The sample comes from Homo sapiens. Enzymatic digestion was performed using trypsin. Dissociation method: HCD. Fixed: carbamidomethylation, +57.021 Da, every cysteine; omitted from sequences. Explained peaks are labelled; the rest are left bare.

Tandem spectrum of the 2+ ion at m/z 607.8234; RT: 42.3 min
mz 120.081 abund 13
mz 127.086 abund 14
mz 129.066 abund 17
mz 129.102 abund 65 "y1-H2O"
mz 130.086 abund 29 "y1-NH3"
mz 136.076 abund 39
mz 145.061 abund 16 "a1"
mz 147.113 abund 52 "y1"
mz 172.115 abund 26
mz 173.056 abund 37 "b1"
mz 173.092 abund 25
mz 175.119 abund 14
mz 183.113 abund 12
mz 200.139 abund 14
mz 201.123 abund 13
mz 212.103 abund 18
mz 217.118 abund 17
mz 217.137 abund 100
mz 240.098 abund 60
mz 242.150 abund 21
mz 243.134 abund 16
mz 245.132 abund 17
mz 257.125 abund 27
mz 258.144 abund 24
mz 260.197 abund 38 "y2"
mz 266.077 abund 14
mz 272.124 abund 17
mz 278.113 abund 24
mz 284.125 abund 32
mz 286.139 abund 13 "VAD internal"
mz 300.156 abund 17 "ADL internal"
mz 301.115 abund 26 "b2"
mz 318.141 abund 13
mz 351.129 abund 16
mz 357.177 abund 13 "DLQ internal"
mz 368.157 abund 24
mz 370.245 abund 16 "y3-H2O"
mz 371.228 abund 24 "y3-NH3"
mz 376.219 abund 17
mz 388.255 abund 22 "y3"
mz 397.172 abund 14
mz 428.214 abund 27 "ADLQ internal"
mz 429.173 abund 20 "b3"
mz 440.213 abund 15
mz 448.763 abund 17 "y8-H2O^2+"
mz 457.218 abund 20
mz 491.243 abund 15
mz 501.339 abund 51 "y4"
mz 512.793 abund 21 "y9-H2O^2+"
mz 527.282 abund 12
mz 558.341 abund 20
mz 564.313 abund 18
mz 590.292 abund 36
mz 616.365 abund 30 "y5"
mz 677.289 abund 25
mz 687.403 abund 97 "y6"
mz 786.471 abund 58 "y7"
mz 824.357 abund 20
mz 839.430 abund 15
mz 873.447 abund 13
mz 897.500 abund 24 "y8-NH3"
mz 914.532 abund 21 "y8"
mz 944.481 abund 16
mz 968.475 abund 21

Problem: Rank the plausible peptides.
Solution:
1. [Carbamyl]-EQQVADLQLK | almost certain, 99%